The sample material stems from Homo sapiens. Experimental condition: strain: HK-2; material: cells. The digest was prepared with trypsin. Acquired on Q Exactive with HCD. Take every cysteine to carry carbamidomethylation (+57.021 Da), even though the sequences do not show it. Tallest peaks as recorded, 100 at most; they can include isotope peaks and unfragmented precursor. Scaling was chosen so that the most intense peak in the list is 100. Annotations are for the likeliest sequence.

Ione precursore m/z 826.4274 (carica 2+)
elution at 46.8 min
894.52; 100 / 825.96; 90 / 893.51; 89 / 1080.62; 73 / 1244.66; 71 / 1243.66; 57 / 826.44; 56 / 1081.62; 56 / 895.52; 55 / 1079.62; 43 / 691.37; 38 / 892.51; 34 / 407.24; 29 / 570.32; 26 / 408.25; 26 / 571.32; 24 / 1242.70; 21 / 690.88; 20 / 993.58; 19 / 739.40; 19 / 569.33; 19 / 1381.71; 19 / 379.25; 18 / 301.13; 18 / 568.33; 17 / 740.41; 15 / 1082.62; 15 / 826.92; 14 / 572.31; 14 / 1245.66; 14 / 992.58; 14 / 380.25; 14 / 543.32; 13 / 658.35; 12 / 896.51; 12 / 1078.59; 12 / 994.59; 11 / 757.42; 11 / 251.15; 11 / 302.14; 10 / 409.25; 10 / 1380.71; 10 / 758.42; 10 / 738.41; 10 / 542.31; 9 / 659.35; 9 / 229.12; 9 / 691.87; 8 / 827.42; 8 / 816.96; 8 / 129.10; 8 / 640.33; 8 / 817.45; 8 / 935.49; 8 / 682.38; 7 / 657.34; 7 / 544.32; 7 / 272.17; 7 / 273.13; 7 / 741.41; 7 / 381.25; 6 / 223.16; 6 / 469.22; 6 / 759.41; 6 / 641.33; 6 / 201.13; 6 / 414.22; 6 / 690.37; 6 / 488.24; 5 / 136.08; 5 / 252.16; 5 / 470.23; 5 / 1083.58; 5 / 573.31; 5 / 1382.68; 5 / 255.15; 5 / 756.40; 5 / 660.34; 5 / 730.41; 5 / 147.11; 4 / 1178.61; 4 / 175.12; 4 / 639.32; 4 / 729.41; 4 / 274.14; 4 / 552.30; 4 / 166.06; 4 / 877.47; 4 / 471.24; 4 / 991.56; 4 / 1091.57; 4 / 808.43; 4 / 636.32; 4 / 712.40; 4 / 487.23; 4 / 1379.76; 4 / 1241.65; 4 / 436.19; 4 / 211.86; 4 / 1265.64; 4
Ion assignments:
y1: 147.11
y3: 436.19
y5: 636.32
y8: 935.49
y10: 1091.57
y11: 1178.61
y12: 1265.64
b2: 229.12
y1-H2O: 129.10
a2: 201.13
Proposed sequence: VEASSSGVSVLSLCEK, 60%; else other, 40%